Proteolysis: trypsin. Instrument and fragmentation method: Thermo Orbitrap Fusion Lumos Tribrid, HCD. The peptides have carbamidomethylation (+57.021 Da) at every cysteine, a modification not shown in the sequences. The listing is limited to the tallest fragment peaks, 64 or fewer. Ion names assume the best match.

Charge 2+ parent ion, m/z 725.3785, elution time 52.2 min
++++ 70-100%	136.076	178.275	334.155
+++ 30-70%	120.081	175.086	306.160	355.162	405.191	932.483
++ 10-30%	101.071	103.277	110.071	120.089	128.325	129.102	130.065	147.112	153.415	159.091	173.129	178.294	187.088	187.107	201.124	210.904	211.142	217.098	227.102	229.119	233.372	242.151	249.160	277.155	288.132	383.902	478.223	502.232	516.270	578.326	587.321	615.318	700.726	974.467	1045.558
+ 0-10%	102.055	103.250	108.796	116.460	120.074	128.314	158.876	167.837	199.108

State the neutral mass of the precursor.
From (m/z − 1.00728) × 2 we get 1448.742 Da.

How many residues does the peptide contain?
Residues: 12.

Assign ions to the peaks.
immonium Q 101.07, immonium E 102.06, immonium F 120.08, y(1)-H2O 129.10, y(1) 147.11, immonium W 159.09, a(2) 306.16, b(2) 334.16, int(PEQ) 355.16, b(3) 405.19, y(5) 578.33, b(5) 615.32, y(8) 932.48, y(9) 1045.56

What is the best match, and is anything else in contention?
1. FWALPEQFLGNK (0.99)

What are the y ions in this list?
y1, y5, y8 and y9.

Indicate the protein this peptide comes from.
Basement membrane-specific heparan sulfate proteoglycan core protein (HSPG2, P98160), residues 595 to 606.